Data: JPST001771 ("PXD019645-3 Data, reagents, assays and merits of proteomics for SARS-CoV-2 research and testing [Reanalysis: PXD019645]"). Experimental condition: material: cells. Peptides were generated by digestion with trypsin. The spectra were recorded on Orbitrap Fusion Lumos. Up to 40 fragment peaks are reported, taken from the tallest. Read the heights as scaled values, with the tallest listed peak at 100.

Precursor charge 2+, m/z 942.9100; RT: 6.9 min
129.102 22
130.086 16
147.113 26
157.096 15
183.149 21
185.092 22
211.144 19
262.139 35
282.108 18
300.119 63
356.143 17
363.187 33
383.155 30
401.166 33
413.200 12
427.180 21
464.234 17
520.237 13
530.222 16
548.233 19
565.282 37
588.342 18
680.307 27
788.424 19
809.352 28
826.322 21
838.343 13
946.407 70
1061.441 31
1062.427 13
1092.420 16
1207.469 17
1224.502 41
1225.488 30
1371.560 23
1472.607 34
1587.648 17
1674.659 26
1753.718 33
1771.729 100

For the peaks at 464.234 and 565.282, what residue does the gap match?
The distance between the peaks is 101.048, which fits the residue mass of threonine (T), 101.048.

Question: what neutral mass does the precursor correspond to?
It comes to 1883.805 Da, via (m/z − 1.00728) × 2.

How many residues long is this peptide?
A total of 16 residues.

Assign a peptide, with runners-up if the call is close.
IPSDTFYDHEDTTTDK
Estimated confidence: confident, 99%

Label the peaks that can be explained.
ion	m/z
y1 +K	147.113
y2 +D	262.139
y3 +T	363.187
y4 +T	464.234
y5 +T	565.282
y6 +D	680.307
y7 +E	809.352
y8 +H	946.407
y9 +D	1061.441
y10 +Y	1224.502
y11 +F	1371.560
y12 +T	1472.607
y13 +D	1587.648
y14 +S	1674.659
y15 +P	1771.729
b2 +IP	211.144
b4 +SD	413.200
y1-H2O	129.102
y1-NH3	130.086
y10-NH3	1207.469
y15-H2O	1753.718
a2	183.149
internal PS-CO	157.096
internal PS	185.092
internal PSD-H2O	282.108
internal PSD	300.119
internal PSDT	401.166
internal PSDTF	548.233

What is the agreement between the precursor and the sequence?
The mass error is -0.4 ppm, as the calculated m/z is 942.9103.

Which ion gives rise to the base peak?
m/z 1771.729 is identified as y15, representing the last 15 residues (PSDTFYDHEDTTTDK), charge 1+.

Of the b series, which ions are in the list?
b2 and b4.

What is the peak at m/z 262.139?
m/z 262.139 is due to y2, that is, the last 2 residues (DK), charge 1+.